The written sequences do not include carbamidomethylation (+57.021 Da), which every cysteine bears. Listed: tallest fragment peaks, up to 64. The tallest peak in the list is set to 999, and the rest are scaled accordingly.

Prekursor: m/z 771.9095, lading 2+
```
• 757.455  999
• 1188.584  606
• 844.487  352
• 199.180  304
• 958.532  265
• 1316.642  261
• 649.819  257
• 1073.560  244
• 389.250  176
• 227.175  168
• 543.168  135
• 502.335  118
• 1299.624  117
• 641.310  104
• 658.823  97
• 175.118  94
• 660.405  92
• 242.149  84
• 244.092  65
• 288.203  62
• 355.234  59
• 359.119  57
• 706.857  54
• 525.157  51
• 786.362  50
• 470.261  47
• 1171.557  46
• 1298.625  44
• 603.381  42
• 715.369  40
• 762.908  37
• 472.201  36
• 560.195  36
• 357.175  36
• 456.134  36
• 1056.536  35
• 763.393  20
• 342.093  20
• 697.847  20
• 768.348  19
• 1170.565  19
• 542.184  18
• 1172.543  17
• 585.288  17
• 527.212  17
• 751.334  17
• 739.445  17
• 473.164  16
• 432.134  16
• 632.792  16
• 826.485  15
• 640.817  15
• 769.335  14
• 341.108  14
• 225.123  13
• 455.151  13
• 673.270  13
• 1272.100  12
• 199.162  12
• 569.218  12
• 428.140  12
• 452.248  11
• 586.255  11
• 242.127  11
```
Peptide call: ILQDDNSPGTLTLR (confidence 0.99)
Modifications: none; Calculated monoisotopic mass: 1541.8049 Da; Error: -0.3 ppm; Source protein: Cell division cycle-associated protein 3 (CDCA3, Q99618); Organism: Homo sapiens; Measured neutral mass: 1541.804 Da; Residues the ladder does not order: none
Ions assigned:
175.118  y1
288.203  y2
389.250  y3
502.335  y4
603.381  y5
660.405  y6
757.455  y7
844.487  y8
958.532  y9
1073.560  y10
1188.584  y11
1316.642  y12
658.823  y12++
715.369  y13++
227.175  b2
355.234  b3
470.261  b4
585.288  b5
786.362  b7
739.445  y7-H2O
826.485  y8-H2O
1056.536  y10-NH3
1170.565  y11-H2O
1171.557  y11-NH3
1298.625  y12-H2O
1299.624  y12-NH3
649.819  y12-H2O++
706.857  y13-NH3++
452.248  b4-H2O
768.348  b7-H2O
769.335  b7-NH3
199.180  a2
762.908  p-H2O++
763.393  p-NH3++
242.149  internal LQ
244.092  internal QD
357.175  internal LQD
359.119  internal QDD
432.134  internal DDNS
472.201  internal LQDD
473.164  internal QDDN

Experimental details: Species: Homo sapiens. Note that fragmentation was by HCD.